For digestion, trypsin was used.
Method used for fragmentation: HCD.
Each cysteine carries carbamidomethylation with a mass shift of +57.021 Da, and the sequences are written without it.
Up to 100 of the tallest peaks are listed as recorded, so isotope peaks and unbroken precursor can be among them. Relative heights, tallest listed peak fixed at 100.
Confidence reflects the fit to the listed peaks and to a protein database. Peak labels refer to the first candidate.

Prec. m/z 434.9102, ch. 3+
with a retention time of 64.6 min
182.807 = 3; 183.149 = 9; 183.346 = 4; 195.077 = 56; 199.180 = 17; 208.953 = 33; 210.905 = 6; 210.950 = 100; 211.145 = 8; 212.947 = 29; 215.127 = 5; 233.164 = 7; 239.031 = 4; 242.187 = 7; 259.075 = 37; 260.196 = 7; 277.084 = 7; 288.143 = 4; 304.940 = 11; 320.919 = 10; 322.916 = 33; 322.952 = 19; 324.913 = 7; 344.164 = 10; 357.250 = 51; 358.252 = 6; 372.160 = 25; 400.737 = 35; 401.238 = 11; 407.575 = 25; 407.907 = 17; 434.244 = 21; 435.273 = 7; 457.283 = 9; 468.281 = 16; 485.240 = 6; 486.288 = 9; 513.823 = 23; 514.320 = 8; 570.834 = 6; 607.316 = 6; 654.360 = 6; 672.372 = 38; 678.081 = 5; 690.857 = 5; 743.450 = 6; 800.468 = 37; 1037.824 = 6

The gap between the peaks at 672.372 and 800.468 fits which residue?
The spacing comes out at 128.096. That corresponds to lysine (K), residue mass 128.095.

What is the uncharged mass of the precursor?
1301.709 Da, the result of (m/z minus 1.00728) times 3.

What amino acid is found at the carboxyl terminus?
It is lysine (K).

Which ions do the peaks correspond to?
- 183.149: int(PL-CO)
- 211.145: int(PL)
- 242.187: y2-H2O
- 259.075: b2-H2O
- 260.196: y2
- 277.084: b2
- 357.250: y3
- 358.252: y3 iso1
- 372.160: b3-H2O
- 400.737: y6++
- 401.238: y6++ iso1
- 457.283: y7++
- 468.281: y4-H2O
- 485.240: b4-H2O
- 486.288: y4
- 513.823: y8++
- 514.320: y8++ iso1
- 654.360: y5-H2O
- 672.372: y5
- 800.468: y6

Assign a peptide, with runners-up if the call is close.
EM(+15.99)IIKWEPLK
Match probability: 99%